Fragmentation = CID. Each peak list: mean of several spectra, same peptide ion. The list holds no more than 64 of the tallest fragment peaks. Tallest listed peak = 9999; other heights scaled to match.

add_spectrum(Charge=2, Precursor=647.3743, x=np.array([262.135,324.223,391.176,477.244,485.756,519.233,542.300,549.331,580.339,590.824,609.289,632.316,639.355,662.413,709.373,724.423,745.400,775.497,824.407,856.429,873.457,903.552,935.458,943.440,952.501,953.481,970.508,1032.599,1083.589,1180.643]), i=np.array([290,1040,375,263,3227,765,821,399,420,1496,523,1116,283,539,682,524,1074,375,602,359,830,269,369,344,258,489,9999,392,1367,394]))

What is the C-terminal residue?
K = lysine.

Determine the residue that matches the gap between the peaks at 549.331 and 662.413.
Observed 113.082, residue mass 113.084, matched to leucine or isoleucine (L/I).

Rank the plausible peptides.
#1 LPIPQIIQEDK - 0.99

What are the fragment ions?
262.135: y(2)
324.223: b(3)
391.176: y(3)
477.244: y(8)-NH3 2+
485.756: y(8) 2+
519.233: y(4)
542.300: y(9) 2+
549.331: b(5)
580.339: internal PQIIQ
590.824: y(10) 2+
632.316: y(5)
662.413: b(6)
709.373: internal PQIIQE
745.400: y(6)
775.497: b(7)
856.429: y(7)-NH3
873.457: y(7)
903.552: b(8)
952.501: y(8)-H2O
953.481: y(8)-NH3
970.508: y(8)
1032.599: b(9)
1083.589: y(9)
1180.643: y(10)

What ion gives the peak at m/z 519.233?
The peak at m/z 519.233 is assigned to y(4), which represents the last 4 residues (QEDK), charge 1+.

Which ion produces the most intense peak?
Assignment for m/z 970.508: y(8), i.e. the last 8 residues (PQIIQEDK), charge 1+.

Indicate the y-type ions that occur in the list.
y2, y3, y4, y5, y6, y7, y8, y9 and y10.